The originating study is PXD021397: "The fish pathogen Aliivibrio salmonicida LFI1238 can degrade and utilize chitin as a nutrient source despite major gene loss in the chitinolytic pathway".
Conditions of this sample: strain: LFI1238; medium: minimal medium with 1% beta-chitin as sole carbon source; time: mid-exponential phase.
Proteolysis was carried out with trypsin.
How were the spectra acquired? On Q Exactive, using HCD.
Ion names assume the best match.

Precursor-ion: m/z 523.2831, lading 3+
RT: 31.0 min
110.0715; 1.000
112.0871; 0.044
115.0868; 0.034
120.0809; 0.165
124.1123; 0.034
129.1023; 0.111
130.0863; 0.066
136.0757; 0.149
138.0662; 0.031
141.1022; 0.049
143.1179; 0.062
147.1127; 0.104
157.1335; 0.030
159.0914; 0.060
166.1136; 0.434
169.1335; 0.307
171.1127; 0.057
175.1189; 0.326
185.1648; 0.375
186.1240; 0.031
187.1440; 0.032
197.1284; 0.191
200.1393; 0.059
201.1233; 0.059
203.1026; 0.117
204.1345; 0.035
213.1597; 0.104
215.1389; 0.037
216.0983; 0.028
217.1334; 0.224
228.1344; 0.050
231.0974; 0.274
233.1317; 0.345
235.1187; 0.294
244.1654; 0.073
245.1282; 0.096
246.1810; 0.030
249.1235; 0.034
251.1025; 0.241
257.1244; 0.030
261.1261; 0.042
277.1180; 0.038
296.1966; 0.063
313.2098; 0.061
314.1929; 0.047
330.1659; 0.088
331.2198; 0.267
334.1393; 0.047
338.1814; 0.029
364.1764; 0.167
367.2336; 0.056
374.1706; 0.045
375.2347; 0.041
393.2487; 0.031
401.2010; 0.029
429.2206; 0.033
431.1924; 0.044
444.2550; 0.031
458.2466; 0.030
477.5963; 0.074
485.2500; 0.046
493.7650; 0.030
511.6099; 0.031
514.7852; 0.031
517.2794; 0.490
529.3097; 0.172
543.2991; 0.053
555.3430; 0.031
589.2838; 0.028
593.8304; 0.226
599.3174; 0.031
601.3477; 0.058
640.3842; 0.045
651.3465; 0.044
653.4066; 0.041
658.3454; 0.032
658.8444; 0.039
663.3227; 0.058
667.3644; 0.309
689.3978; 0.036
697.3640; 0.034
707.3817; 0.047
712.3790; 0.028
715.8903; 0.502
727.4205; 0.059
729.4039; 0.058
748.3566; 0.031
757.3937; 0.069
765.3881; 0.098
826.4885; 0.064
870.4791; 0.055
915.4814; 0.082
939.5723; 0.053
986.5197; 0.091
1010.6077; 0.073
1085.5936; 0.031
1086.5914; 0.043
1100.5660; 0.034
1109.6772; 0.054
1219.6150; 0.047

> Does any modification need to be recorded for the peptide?
No, none.

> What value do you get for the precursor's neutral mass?
Subtract 1.00728 from the m/z and multiply the result by 3: 1566.827 Da.

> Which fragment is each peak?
{"y1": 175.1189, "y2": 331.2198, "y2²⁺": 166.1136, "y7²⁺": 444.2550, "y9²⁺": 529.3097, "y10²⁺": 593.8304, "y11²⁺": 667.3644, "y12²⁺": 715.8903, "y12³⁺": 477.5963, "b2": 235.1187, "b12²⁺": 697.3640, "y2-H2O": 313.2098, "y2-NH3": 314.1929, "y3-NH3": 429.2206, "y6-NH3": 757.3937, "y7-NH3": 870.4791, "y11-NH3²⁺": 658.8444, "y12-NH3²⁺": 707.3817, "b3-H2O": 364.1764, "b6-H2O": 663.3227, "b11-H2O": 1219.6150, "p-H2O³⁺": 517.2794, "int GI-CO": 143.1179, "int GI": 171.1127, "int TL-CO": 187.1440, "int TL-H2O": 197.1284, "int LN-CO": 200.1393, "int TL": 215.1389, "int NT": 216.0983, "int PF-CO": 217.1334, "int LN": 228.1344, "int PF": 245.1282, "int FE-CO": 249.1235, "int FE": 277.1180, "int TLD": 330.1659, "int FEG": 334.1393, "int PFE": 374.1706, "int PFEG": 431.1924, "H immonium": 110.0715, "R-NH3 immonium": 112.0871, "F immonium": 120.0809}

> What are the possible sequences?
HPFEGILNTLDRR (99%)